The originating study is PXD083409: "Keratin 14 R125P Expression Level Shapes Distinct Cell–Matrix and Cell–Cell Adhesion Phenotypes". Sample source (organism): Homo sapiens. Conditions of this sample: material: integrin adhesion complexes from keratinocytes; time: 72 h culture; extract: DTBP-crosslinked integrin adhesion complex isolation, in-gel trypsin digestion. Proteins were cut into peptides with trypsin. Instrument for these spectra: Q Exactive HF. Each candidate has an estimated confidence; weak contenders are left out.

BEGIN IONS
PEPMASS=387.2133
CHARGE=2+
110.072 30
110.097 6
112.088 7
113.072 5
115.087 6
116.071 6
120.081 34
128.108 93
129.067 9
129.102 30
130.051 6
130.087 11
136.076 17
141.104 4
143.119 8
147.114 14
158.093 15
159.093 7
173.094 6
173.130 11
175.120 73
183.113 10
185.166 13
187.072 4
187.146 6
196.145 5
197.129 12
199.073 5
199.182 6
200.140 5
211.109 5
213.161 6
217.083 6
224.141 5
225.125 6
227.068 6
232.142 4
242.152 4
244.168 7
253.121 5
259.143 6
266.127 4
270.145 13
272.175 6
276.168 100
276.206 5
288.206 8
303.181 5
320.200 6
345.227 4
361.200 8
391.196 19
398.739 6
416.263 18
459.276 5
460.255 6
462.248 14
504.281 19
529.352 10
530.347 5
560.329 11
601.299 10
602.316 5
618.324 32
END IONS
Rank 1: GEELIGR
Probability correct: 40%
Alternatives: (ac)-DSLALGR (prob. 20%)
The fragments do not clearly separate these candidates.
Observed mass: 772.412 Da
Peak identities for the leading candidate:
imm R-NH3	112.088
y1-NH3	158.093
y1	175.120
b2	187.072
y2	232.142
y3	345.227